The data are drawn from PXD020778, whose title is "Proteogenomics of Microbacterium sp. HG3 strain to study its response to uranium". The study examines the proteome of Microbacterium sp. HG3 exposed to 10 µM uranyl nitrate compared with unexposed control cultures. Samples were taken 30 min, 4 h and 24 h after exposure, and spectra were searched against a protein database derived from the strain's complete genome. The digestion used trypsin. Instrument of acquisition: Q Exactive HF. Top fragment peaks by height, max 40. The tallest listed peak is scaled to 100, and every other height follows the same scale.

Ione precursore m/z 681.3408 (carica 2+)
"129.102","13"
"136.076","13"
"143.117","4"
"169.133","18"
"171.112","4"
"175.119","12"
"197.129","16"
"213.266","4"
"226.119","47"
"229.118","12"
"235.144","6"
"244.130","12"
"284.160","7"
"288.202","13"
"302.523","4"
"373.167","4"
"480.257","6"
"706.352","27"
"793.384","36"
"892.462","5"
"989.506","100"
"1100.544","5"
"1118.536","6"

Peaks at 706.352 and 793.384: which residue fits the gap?
The residue mass of serine (S) is 87.032, which matches the gap of 87.032.

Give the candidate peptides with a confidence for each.
GSVEPVSPEAYAR
Estimated confidence: 99%
Close rivals: none found

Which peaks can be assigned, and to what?
175.119 y1, 480.257 y4, 706.352 y6, 793.384 y7, 989.506 y9, 244.130 b3, 1100.544 y10-18, 226.119 b3-18, 169.133 int PV-28, 197.129 int PV, 229.118 int VE, 284.160 int PVS, 136.076 imm. Y

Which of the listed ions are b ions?
b3.

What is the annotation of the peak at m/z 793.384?
mz=793.384; ion=y7; description=the last 7 residues (SPEAYAR), charge 1+

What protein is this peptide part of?
ATP-dependent helicase (F6W70_02595, A0AAD3X352, Microbacterium maritypicum), residues 1104 to 1116 (not unique: other genes encoding it, 3).